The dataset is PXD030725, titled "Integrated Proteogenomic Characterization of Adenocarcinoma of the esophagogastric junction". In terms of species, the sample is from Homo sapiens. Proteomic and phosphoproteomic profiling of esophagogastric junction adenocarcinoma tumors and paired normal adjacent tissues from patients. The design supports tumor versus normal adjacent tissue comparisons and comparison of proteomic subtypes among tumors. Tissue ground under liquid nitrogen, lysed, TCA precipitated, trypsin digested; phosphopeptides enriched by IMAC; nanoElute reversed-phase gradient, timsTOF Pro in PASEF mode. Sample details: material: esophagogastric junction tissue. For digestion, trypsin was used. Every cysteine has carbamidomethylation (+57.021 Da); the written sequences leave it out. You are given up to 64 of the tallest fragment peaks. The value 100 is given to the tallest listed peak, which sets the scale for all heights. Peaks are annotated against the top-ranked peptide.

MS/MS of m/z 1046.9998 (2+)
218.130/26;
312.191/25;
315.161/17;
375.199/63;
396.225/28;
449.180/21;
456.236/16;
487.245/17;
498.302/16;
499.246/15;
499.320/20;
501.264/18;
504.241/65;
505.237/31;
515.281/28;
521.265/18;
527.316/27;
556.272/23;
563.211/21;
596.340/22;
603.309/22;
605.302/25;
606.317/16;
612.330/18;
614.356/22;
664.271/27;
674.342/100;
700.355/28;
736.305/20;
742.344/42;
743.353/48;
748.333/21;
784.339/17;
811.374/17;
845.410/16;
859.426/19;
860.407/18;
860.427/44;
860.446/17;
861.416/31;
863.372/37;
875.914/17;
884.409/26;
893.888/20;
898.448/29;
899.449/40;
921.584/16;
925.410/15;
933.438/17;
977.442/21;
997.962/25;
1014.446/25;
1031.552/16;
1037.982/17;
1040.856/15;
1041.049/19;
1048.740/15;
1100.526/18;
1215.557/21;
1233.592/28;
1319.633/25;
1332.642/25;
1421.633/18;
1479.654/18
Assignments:
y4: 375.199
b5-H2O: 396.225
y5: 504.241
b6: 527.316
b7-H2O: 596.340
y6: 603.309
b7: 614.356
y7: 674.342
y8: 860.427
b9: 861.416
y18^2+: 933.438
y11-NH3: 1100.526
b13-H2O: 1215.557
b13: 1233.592
y13: 1319.633
y14: 1479.654
Plausible peptides: {"VGAVSLSCSDSGLWAVEGGNK": "firm"}
Modified residues: only the fixed ones | Calculated mass: 2091.9895 Da | Mass error: -2.1 ppm | Taxon: Homo sapiens | Neutral mass: 2091.985 Da | Peptide ends: one end was not made by the enzyme